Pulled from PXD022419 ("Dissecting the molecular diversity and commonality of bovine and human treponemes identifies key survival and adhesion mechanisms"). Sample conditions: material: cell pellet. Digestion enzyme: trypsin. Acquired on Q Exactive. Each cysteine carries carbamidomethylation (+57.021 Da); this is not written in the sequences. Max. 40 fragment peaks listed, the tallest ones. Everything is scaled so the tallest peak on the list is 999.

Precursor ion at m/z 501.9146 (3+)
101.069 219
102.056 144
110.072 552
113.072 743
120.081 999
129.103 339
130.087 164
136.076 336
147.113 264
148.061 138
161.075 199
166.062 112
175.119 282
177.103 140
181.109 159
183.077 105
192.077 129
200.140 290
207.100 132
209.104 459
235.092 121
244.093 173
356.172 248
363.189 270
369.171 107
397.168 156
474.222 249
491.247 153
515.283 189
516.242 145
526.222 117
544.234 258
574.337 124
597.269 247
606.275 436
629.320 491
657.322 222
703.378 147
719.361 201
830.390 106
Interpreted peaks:
- 147.113: y1 +K
- 363.189: y3 +SE
- 491.247: y4 +Q
- 606.275: y5 +D
- 719.361: y6 +I
- 397.168: b4
- 544.234: b5 +F
- 657.322: b6 +L
- 129.103: y1-H2O
- 130.087: y1-NH3
- 474.222: y4-NH3
- 830.390: y7-NH3
- 526.222: b5-H2O
- 161.075: a2
- 369.171: a4
- 516.242: a5
- 629.320: a6
- 181.109: internal AH-CO
- 209.104: internal AH
- 244.093: internal DQ
- 356.172: internal AHF
- 102.056: immonium E
- 110.072: immonium H
- 120.081: immonium F
Ranked matches:
1. GMAHFLQIDQSEK 99%
Mods: none
Chemical formula: C65H102N18O21S
Matched intensity: 66%
Protein: Late competence development protein ComFB (HMPREF9195_02176, A0AA87NK69)
Neutral mass: 1502.722 Da
Stretches of unproven order: G1-H4, S11-E12